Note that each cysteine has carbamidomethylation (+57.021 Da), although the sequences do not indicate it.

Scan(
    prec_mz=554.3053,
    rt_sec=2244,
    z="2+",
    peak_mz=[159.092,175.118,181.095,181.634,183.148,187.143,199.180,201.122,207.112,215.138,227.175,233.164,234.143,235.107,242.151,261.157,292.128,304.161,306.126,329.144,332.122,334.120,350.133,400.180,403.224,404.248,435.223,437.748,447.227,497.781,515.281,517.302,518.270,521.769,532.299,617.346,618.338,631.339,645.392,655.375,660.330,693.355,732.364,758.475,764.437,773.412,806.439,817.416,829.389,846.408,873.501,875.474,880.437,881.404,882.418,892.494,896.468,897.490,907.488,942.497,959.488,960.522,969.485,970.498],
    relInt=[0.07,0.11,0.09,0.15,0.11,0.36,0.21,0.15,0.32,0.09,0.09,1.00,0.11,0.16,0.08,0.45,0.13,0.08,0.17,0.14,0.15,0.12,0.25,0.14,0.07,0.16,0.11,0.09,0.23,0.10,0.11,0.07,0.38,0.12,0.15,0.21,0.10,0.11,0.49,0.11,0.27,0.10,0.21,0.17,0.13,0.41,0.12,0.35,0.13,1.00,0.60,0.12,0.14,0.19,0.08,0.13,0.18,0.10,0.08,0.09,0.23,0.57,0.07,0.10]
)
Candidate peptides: {"FSDIIQGISK": "99%"}
Modified residues: none; Precursor error: -1.0 ppm; Explained intensity: 25%; Bond coverage: 7 of 9; Organism: Saccharomyces cerevisiae; Observed mass: 1106.596 Da; Order not shown by the fragments: G7-I8, S9-K10
Explained peaks: a2 (207.112), y2 (234.143), b2 (235.107), b3-H2O (332.122), b3 (350.133), y4 (404.248), y5-NH3 (515.281), y5 (532.299), y6 (645.392), y7 (758.475), y8 (873.501), y9 (960.522)
Another precursor seems to contribute: FLNDVAWNK, 2+, precursor 553.78. Ions: b2 (261.157), y4 (518.270), b6 (660.330), y6 (732.364), b7 (846.408), y8 (959.488)

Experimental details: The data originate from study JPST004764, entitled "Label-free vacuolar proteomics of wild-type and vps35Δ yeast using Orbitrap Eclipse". The sample comes from Saccharomyces cerevisiae. Conditions of this sample: strain: BY4741; material: isolated vacuoles; genotype: vps35 deletion; time: stationary phase. Protein digestion was performed with trypsin. Run on Orbitrap Eclipse, fragmented with HCD.